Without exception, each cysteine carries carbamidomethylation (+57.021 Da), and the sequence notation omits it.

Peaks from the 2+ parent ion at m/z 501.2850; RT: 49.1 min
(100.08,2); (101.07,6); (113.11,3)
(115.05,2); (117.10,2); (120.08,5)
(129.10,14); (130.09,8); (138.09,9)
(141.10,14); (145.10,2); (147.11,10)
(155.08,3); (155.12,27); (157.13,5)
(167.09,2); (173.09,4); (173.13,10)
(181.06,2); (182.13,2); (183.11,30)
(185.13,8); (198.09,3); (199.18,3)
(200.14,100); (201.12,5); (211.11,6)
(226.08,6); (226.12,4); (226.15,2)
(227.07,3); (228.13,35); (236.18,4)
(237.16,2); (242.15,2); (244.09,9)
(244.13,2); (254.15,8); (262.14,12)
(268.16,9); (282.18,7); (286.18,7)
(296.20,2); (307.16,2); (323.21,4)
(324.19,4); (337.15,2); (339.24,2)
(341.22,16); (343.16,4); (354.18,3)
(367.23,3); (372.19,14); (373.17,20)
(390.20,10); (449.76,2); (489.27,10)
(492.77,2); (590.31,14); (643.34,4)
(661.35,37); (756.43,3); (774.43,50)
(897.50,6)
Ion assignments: 147.11 y1 +K, 262.14 y2 +D, 390.20 y3 +Q, 489.27 y4 +V, 590.31 y5 +T, 661.35 y6 +A, 774.43 y7 +L, 228.13 b2 +NL, 341.22 b3 +L, 129.10 y1-H2O, 130.09 y1-NH3, 244.13 y2-H2O, 372.19 y3-H2O, 373.17 y3-NH3, 643.34 y6-H2O, 756.43 y7-H2O, 211.11 b2-NH3, 323.21 b3-H2O, 324.19 b3-NH3, 200.14 a2, 492.77 p-NH3(2+), 145.10 int(AT-CO), 155.08 int(AT-H2O), 157.13 int(LA-CO), 173.09 int(AT), 173.13 int(TV-CO), 183.11 int(TV-H2O), 185.13 int(LA), 201.12 int(TV), 244.09 int(QD), 268.16 int(LAT-H2O), 286.18 int(LAT), 343.16 int(VQD), 101.07 imm. Q
Candidate: NLLATVQDK (prob. 99%)
Modified residues: none
Elemental formula: C43H76N12O15
Theoretical neutral mass: 1000.5553 Da
Precursor mass error: +0.1 ppm
Intensity explained: 78%
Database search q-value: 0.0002
Species: Brugia malayi
Neutral mass: 1000.555 Da
Stretches of unproven order: N1-L2

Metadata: Source organism: Brugia malayi. Conditions of this sample: material: microfilariae; time: microfilariae; treatment: PNGase F deglycosylation in 18O water; extract: total tryptic peptides (no enrichment). Digested with trypsin. Which instrument and fragmentation? Q Exactive and HCD.